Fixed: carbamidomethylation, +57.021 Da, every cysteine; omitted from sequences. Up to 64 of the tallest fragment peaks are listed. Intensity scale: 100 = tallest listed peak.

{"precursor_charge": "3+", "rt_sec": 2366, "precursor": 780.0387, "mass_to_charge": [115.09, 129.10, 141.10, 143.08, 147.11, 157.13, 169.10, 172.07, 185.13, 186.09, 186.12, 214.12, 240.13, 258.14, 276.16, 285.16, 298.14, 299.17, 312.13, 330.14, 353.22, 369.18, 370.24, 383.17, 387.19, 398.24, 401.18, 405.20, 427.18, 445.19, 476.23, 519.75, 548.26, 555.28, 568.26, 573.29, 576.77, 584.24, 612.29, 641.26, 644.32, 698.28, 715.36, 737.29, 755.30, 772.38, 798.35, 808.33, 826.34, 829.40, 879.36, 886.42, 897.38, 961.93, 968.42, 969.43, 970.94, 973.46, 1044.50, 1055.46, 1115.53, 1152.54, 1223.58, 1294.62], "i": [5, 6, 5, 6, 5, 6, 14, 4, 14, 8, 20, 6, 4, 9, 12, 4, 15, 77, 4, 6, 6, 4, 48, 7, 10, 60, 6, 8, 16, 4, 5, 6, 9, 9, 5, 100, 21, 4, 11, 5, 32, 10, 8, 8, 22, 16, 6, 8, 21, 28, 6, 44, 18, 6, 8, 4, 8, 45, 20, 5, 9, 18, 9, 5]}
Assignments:
147.11	y1+
276.16	y2+
405.20	y3+
476.23	y4+
573.29	y5+
644.32	y6+
715.36	y7+
772.38	y8+
829.40	y9+
886.42	y10+
973.46	y11+
1044.50	y12+
1115.53	y13+
970.94	y26++
185.13	b2+
299.17	b3+
398.24	b4+
1152.54	b16+
1223.58	b17+
1294.62	b18+
129.10	y1-H2O+
258.14	y2-H2O+
387.19	y3-H2O+
555.28	y5-H2O+
961.93	y26-H2O++
157.13	a2+
370.24	a4+
115.09	internal AA-CO
141.10	internal AP-CO
143.08	internal AA
169.10	internal AP
172.07	internal GGG
186.09	internal AN
186.12	internal NV-CO
214.12	internal NV
240.13	internal AAP
285.16	internal ANV
298.14	internal PAE
427.18	internal PAEE
Peptide: LANVPSGGGGGGGGGGAAASGGGAAPAEEK [very strong]
Mods: none; Chemical formula: C94H152N32O38; Precursor mass error: -0.1 ppm; Intensity explained: 77%; Bond coverage: 17 of 29; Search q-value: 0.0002; From protein: 60S acidic ribosomal protein P2 (D9Q98_003054, A0A9D4TUK1); Protein positions: 62-91; Order not fixed by the main ion series: L1-A2, P5-G16

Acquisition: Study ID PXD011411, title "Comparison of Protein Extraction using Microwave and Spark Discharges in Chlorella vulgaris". The sample originates from Chlorella vulgaris. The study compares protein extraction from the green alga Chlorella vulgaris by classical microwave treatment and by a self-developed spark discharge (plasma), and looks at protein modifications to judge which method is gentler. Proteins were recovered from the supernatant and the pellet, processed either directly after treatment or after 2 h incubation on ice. Conditions of this sample: material: whole cells; treatment: spark discharge; extract: pellet; time: directly processed. For digestion, trypsin was used. The instrument was Q Exactive, and the fragmentation method was HCD.